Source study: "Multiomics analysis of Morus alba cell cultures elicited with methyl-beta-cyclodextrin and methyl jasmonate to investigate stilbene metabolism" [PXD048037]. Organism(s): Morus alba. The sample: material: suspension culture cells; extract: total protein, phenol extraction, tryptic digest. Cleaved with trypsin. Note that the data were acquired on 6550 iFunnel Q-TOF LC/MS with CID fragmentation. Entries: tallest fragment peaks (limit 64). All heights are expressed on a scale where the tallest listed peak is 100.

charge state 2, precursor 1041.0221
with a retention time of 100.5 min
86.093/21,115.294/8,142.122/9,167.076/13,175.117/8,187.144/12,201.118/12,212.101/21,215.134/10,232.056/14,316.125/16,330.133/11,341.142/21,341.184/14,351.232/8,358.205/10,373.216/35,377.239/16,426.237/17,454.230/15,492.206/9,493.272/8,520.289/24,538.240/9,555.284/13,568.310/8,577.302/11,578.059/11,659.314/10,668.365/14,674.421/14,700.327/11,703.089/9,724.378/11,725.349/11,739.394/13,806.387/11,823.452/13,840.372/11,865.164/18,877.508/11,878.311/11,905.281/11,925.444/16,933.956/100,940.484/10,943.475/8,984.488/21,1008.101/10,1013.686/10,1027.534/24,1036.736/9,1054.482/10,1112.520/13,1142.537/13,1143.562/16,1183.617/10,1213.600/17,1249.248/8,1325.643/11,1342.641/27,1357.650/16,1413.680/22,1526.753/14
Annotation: 175.12 y1 +R, 373.22 y3 +PT, 520.29 y4 +F, 577.30 y5 +G, 724.38 y6 +F, 823.45 y7 +V, 1027.53 y9 +GF, 1213.60 y11 +AD, 1342.64 y12 +E, 1413.68 y13 +A, 1526.75 y14 +L, 933.96 y17^2 +PNE, 984.49 y18^2 +T, 426.24 b4, 555.28 b5 +E, 668.37 b6 +L, 739.39 b7 +A, 1357.65 b13, 925.44 y17-17^2, 187.14 a2, 212.10 int. PN, 454.23 int. PNEL
Match: ITPNELAEADGFVFGFPTR
Certainty: 99%
Modified residues: none; Elemental formula: C96H141N23O29; Monoisotopic mass: 2080.0266 Da; Cleavages seen: 14 of 18; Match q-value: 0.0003; Protein: NAD(P)H dehydrogenase (quinone) (L484_002936, W9SHP8); Location: 63-81; Observed mass: 2080.030 Da